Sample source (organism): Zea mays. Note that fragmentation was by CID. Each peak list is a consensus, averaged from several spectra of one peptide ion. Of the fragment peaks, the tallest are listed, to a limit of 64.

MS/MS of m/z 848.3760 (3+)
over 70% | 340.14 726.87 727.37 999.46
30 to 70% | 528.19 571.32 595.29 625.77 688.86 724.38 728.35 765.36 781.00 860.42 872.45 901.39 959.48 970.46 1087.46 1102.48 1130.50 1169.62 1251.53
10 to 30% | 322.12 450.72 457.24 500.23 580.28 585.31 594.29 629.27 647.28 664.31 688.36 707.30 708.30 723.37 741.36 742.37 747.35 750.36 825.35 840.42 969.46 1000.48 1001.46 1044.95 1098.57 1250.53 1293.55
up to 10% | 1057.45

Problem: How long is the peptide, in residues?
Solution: 19 amino acid residues.

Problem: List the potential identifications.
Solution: AMHPVQTYAMYYWC[+57.0215]FHYFK (99%)

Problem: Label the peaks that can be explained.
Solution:
- b3-H2O, 322.12
- b3, 340.14
- y3, 457.24
- b9++, 500.23
- y4, 594.29
- y8++, 625.77
- b11++, 647.28
- b6, 664.31
- y9++, 707.30
- y5, 741.36
- b7-H2O, 747.35
- b7, 765.36
- y17+++, 781.00
- y6, 901.39
- b9, 999.46
- b9 isotope, 1000.48
- y15-H2O++, 1044.95
- y7, 1087.46
- y16++, 1102.48
- b10, 1130.50
- y8, 1250.53
- y8 isotope, 1251.53
- b11, 1293.55